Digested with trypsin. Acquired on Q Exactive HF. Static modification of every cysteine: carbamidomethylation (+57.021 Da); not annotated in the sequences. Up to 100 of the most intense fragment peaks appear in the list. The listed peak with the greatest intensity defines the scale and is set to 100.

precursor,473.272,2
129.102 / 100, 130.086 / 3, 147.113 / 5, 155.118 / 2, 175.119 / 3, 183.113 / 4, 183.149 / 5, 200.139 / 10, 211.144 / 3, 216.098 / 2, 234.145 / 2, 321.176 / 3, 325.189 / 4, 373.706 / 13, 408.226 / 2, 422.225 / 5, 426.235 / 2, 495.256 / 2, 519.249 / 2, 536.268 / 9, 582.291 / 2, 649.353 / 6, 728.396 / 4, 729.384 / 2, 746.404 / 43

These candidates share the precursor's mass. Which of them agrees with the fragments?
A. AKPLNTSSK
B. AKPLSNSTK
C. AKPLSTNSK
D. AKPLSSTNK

Candidate A. Matched b and y fragment ions: 9 for A, 6 for B, 7 for C and 6 for D.

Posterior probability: 99%
Annotation: 129.102 is y1-H2O, 746.404 is y7, 373.706 is y7++, 200.139 is b2, 536.268 is y5, 649.353 is y6, 183.149 is int(PL-CO), 147.113 is y1, 422.225 is y4, 325.189 is int(PLN), 728.396 is y7-H2O, 183.113 is b2-NH3, 211.144 is int(PL), 130.086 is y1-NH3, 321.176 is y3, 234.145 is y2, 729.384 is y7-NH3, 426.235 is int(PLNT), 216.098 is int(NT)